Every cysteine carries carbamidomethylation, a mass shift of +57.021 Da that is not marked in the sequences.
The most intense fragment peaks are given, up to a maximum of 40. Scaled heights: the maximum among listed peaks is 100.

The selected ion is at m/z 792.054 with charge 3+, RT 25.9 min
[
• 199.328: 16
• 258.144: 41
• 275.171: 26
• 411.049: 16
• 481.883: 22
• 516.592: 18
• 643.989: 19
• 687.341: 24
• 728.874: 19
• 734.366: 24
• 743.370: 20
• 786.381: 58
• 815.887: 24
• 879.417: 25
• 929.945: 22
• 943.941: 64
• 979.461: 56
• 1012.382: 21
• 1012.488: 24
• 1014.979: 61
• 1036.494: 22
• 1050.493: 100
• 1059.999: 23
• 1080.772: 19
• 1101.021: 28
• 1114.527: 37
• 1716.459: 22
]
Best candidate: SLDETRSELPRSEEQEAAAQK
Probability: 90%
Molecular formula: C96H160N30O40; Calculated mass: 2373.1408 Da; Explained intensity: 57%; Protein: Modin (CTHT_0021150, G0S8B5); Taxon: Chaetomium thermophilum
Peak identities: 258.14 y_2-17, 275.17 y_2, 728.87 y_13(2+), 786.38 parent-17(3+), 879.42 b_15(2+), 943.94 b_16(2+), 979.46 b_17(2+), 1014.98 b_18(2+), 1050.49 b_19(2+), 1114.53 b_20(2+)

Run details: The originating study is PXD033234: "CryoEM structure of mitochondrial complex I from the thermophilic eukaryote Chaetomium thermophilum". Sampled organism(s): Thermochaetoides thermophila. The sample: material: purified mitochondrial complex I. Proteins were subjected to digestion with trypsin. Run on Orbitrap Fusion Lumos, fragmented with HCD.